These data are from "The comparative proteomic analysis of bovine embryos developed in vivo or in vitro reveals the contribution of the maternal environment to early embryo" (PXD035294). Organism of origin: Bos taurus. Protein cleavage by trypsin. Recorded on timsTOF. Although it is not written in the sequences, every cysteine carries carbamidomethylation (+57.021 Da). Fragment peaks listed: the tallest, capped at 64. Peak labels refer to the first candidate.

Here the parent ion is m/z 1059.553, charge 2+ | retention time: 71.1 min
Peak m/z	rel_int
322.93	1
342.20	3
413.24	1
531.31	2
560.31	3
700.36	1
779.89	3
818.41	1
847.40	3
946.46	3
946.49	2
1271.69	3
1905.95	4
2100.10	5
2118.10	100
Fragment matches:
| m/z | ion |
|---|---|
| 2118.10 | p |
| 1905.95 | y17 |
| 779.89 | y14^2+ |
| 946.46 | y8 |
| 560.31 | b5 |
| 342.20 | b3 |
| 1271.69 | y11 |
| 847.40 | b8 |
| 946.49 | b9 |
| 413.24 | b4 |
| 700.36 | b7-H2O |
Potential peptides:
* IVEAFGTEVLLENGDIDRK: 90%
Mods: none | Cleavages seen: 7 of 18